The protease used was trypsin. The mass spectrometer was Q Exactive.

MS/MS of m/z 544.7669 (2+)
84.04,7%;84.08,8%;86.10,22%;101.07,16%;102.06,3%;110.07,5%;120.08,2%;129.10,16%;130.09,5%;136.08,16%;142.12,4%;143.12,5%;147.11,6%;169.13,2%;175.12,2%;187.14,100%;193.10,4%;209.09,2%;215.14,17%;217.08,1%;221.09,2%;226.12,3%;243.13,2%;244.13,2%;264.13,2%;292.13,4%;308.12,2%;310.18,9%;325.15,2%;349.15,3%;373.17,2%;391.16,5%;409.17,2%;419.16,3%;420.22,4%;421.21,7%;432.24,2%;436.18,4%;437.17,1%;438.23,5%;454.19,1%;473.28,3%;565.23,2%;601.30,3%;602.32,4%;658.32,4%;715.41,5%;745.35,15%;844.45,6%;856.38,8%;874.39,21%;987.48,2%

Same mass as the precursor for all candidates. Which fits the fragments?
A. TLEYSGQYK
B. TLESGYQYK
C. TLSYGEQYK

B, TLESGYQYK. The number of matched b and y ions is 7 for A, 9 for B and 6 for C.

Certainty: confident, 99%
Ion assignments: [(147.11, "y1"), (310.18, "y2"), (438.23, "y3"), (601.30, "y4"), (658.32, "y5"), (745.35, "y6"), (874.39, "y7"), (987.48, "y8"), (215.14, "b2"), (129.10, "y1-H2O"), (130.09, "y1-NH3"), (420.22, "y3-H2O"), (421.21, "y3-NH3"), (856.38, "y7-H2O"), (187.14, "a2"), (193.10, "int. GY-CO"), (217.08, "int. ES"), (221.09, "int. GY"), (243.13, "int. LE"), (264.13, "int. YQ-CO"), (292.13, "int. YQ"), (308.12, "int. SGY"), (349.15, "int. GYQ"), (436.18, "int. SGYQ"), (84.04, "imm E-H2O"), (84.08, "imm K-NH3"), (86.10, "imm L/I"), (101.07, "imm Q"), (102.06, "imm E"), (136.08, "imm Y")]
Looks chimeric with: DKELEALNR, charge 2, m/z 544.29; its peaks: y1 175.12, b2 244.13, b3 373.17, y4 473.28, y5 602.32, y6 715.41, y7 844.45